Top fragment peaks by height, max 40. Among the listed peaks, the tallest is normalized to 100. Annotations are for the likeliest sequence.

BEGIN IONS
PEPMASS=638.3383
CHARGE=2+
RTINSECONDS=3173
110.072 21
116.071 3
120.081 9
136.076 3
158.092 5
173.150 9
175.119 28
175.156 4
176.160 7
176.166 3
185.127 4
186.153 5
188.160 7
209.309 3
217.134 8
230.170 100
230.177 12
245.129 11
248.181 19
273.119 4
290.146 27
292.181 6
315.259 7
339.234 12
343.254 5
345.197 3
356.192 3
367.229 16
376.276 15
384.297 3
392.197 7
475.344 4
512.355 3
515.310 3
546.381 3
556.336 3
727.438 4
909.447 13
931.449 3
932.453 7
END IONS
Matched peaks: y1 = 175.119, y2 = 290.146, y7 = 909.447, b1 = 367.229, y1-NH3 = 158.092, y2-NH3 = 273.119, a1 = 339.234, internal-PFF = 392.197, immonium H = 110.072, immonium F = 120.081, intact tag = 230.170
Likeliest peptide: [TMT6plex]-HPFFLDDR (90%)
Formula: C57[13C]4H87N14[15N]O15; Precursor error: +0.8 ppm; Backbone bonds with an ion: 3 of 7; Observed mass: 1274.662 Da; Order not shown by the fragments: P2-D6

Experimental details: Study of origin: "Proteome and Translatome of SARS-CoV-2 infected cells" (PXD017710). Origin (species): Homo sapiens. Experimental condition: run type: fraction series; material: cells; fraction: 5. Digest: trypsin. The peptide ions were fragmented by HCD; the mass spectrometer was Q Exactive HF.